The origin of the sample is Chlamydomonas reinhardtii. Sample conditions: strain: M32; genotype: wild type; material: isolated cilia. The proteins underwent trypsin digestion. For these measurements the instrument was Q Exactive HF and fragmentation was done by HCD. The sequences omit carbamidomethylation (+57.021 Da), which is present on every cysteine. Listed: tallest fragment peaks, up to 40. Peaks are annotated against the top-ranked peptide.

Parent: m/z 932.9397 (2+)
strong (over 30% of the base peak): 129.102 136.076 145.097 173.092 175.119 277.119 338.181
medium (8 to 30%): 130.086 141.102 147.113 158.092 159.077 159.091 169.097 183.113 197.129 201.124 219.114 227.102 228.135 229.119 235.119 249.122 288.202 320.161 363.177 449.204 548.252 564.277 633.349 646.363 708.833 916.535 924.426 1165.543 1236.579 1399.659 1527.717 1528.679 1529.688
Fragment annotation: 175.119 = y1 | 338.181 = y2 | 564.277 = y4 | 708.833 = y11++ | 173.092 = b2 | 320.161 = b3 | 449.204 = b4 | 1527.717 = b13 | 158.092 = y1-NH3 | 1165.543 = y9-NH3 | 1236.579 = y10-NH3 | 1399.659 = y11-NH3 | 1528.679 = y12-NH3 | 145.097 = a2 | 924.426 = parent-NH3++ | 159.077 = AS internal | 219.114 = AF internal | 227.102 = PE internal | 249.122 = FE-CO internal | 277.119 = FE internal | 136.076 = imm(Y) | 1529.688 = y12-NH3 iso1
Top hit: TAFEYASMLMRPEYR - high
Molecular formula: C83H125N21O24S2
Error: +0.0 ppm
Share of listed intensity explained: 64%
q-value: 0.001
From protein: Intraflagellar transport protein 144 (IFT144, A9XPA7)
Neutral mass: 1863.865 Da
Stretches of unproven order: T1-A2, Y5-R11, P12-E13